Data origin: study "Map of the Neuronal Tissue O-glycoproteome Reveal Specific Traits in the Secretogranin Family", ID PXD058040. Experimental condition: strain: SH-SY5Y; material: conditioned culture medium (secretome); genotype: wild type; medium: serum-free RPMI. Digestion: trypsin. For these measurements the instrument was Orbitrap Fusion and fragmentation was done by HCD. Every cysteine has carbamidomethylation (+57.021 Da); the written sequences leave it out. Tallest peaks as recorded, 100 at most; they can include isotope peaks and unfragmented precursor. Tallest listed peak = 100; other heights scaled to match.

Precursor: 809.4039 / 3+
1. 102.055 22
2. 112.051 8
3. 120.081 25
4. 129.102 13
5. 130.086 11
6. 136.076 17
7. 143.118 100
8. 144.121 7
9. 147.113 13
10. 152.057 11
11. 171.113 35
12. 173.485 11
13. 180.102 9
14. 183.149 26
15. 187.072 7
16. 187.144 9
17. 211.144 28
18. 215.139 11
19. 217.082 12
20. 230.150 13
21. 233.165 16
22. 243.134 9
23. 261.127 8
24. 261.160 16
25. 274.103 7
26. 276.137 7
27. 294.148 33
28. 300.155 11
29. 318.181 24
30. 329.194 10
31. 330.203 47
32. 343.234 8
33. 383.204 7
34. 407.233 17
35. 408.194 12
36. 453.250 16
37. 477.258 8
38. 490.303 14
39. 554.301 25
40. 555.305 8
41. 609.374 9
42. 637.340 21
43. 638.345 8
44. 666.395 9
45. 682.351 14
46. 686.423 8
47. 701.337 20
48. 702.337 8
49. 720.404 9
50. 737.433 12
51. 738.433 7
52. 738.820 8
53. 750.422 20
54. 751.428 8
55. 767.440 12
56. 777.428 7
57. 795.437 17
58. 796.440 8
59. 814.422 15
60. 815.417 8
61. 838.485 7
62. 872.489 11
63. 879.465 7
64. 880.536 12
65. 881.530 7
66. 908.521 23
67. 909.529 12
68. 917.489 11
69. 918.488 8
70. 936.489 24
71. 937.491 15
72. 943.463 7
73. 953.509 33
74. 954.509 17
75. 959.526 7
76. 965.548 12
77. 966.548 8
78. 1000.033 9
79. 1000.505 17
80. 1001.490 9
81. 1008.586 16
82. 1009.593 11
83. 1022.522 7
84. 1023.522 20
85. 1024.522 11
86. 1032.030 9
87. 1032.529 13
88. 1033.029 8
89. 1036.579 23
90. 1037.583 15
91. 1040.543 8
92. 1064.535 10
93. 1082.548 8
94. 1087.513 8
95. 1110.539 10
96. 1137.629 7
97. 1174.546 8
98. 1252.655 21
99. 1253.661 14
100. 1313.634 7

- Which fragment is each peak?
  147.11 (y1), 294.15 (y2), 407.23 (y3), 554.30 (y4), 701.34 (y5), 814.42 (y6), 943.46 (y7), 1087.51 (y9), 1174.55 (y10), 171.11 (b2), 300.16 (b3), 682.35 (b6), 795.44 (b7), 908.52 (b8), 965.55 (b9), 1036.58 (b10), 1137.63 (b11), 1252.66 (b12), 129.10 (y1-H2O), 130.09 (y1-NH3), 230.15 (y2-CH4SO), 276.14 (y2-H2O), 343.23 (y3-CH4SO), 490.30 (y4-CH4SO), 637.34 (y5-CH4SO), 750.42 (y6-CH4SO), 879.47 (y7-CH4SO), 936.49 (y8-CH4SO), 1023.52 (y9-CH4SO), 777.43 (b7-H2O), 1001.49 (b19-H2O++), 143.12 (a2), 767.44 (a7), 1008.59 (a10), 274.10 (internal-SGE), 383.20 (internal-PER), 408.19 (internal-LM(+15.99)F), 609.37 (internal-PERII), 666.40 (internal-PERIIG), 102.06 (immonium E), 120.08 (immonium F), 144.12 (a2 M+1), 555.31 (y4 M+1), 638.35 (y5-CH4SO M+1), 702.34 (y5 M+1), 751.43 (y6-CH4SO M+1), 796.44 (b7 M+1), 909.53 (b8 M+1), 937.49 (y8-CH4SO M+1), 966.55 (b9 M+1), 1009.59 (a10 M+1), 1024.52 (y9-CH4SO M+1), 1037.58 (b10 M+1), 1253.66 (b12 M+1)

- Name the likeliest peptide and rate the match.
  GLEPERIIGATDSSGELM(+15.99)FLM(+15.99)K
Confidence: 99%
Other candidates: none

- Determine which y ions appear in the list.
  y1, y2, y3, y4, y5, y6, y7, y9 and y10.

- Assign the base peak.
  The ion at m/z 143.118 is a2, corresponding to the first 2 residues (GL), charge 1+, minus CO.